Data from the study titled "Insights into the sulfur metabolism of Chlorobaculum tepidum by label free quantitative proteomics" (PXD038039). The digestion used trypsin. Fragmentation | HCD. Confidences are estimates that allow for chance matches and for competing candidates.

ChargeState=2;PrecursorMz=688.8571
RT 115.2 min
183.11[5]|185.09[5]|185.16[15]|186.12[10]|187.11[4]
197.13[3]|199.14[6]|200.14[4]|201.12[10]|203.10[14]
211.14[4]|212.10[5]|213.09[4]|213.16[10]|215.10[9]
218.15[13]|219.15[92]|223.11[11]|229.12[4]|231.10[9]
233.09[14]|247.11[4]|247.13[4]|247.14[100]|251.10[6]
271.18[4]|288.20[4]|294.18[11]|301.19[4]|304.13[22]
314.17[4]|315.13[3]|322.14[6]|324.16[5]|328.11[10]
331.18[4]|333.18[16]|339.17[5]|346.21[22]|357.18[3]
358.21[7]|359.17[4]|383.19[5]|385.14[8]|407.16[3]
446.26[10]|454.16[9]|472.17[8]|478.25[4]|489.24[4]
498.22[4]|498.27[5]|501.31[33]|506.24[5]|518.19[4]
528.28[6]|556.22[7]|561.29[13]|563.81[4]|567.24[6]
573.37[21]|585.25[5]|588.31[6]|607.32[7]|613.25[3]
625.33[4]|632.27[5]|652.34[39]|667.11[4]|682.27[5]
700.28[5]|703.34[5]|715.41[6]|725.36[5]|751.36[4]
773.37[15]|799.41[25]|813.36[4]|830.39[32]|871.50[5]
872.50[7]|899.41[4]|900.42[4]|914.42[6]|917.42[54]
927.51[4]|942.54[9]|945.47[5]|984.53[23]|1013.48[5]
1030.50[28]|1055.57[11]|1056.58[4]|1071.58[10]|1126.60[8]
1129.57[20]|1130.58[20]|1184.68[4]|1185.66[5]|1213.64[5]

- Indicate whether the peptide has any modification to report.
  Modifications to report: none.

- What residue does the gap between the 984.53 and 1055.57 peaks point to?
  Difference 71.04, in line with alanine (A) (residue mass 71.04).

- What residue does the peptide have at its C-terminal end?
  K, that is, lysine.

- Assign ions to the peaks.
  294.18 → y2
498.27 → y4
652.34 → y6
799.41 → y7
927.51 → y8
984.53 → y9
1055.57 → y10
528.28 → y10++
1126.60 → y11
563.81 → y11++
1213.64 → y12
607.32 → y12++
251.10 → b2
322.14 → b3
725.36 → b7
233.09 → b2-H2O
304.13 → b3-H2O
223.11 → a2

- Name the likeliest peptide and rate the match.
  YSAAGKFPGGFFK
Match probability: 0.90
Probably mixed in: FVVLSGPDDLDAK (2+, m/z 688.36): y2 218.15, b2 247.14, y3 333.18, b3 346.21, y4 446.26, y5 561.29, y7 773.37, y8 830.39, y9 917.42, y10 1030.50, y11 1129.57